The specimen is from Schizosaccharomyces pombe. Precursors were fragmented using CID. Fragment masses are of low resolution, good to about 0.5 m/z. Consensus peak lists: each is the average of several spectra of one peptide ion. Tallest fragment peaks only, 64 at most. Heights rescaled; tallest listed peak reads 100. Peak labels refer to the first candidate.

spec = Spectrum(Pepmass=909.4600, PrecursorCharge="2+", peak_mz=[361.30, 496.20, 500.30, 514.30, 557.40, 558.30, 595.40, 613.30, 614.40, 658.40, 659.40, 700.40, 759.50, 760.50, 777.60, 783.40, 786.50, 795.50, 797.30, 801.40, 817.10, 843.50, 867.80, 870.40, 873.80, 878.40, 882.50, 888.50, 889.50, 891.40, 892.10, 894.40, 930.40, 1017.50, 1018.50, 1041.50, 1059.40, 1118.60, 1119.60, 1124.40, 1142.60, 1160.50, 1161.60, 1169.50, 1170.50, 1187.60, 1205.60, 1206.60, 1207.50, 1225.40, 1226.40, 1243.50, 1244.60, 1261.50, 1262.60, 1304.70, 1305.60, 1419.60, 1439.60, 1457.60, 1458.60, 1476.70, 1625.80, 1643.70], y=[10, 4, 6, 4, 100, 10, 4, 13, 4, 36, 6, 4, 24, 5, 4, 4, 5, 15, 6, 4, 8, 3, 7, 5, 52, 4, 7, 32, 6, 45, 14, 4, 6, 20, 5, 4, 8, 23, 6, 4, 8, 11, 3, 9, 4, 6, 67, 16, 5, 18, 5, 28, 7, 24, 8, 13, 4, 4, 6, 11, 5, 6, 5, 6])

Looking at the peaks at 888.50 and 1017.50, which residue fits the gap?
The match is glutamate (E): gap 129.00, residue mass 129.04.

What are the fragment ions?
m/z 361.30: y3+
m/z 557.40: y5+
m/z 658.40: y6+
m/z 759.50: y7+
m/z 888.50: y8+
m/z 1017.50: y9+
m/z 1118.60: y10+
m/z 1205.60: y11+
m/z 1304.70: y12+
m/z 1419.60: y13+
m/z 1476.70: y14+
m/z 795.50: y15++
m/z 514.30: b5+
m/z 613.30: b6+
m/z 700.40: b7+
m/z 801.40: b8+
m/z 930.40: b9+
m/z 1059.40: b10+
m/z 1160.50: b11+
m/z 1261.50: b12+
m/z 1457.60: b14+
m/z 1643.70: b16+
m/z 870.40: y8-H2O+
m/z 500.30: y9-H2O++
m/z 1187.60: y11-H2O+
m/z 496.20: b5-H2O+
m/z 595.40: b6-H2O+
m/z 783.40: b8-H2O+
m/z 1041.50: b10-H2O+
m/z 1142.60: b11-H2O+
m/z 1243.50: b12-H2O+
m/z 1439.60: b14-H2O+
m/z 1625.80: b16-H2O+
m/z 558.30: y5+ 13C
m/z 614.40: b6+ 13C
m/z 659.40: y6+ 13C
m/z 760.50: y7+ 13C
m/z 889.50: y8+ 13C
m/z 1018.50: y9+ 13C
m/z 1119.60: y10+ 13C
m/z 1161.60: b11+ 13C
m/z 1206.60: y11+ 13C
m/z 1262.60: b12+ 13C
m/z 1305.60: y12+ 13C
m/z 1458.60: b14+ 13C

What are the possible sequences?
IDIGDVSTEETTPVSVR (0.99)

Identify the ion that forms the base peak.
The annotation at m/z 557.40 is y5+, which stands for the last 5 residues (PVSVR), charge 1+.

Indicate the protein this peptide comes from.
Vigilin 1 (vgl1, O59810), residues 928 to 944.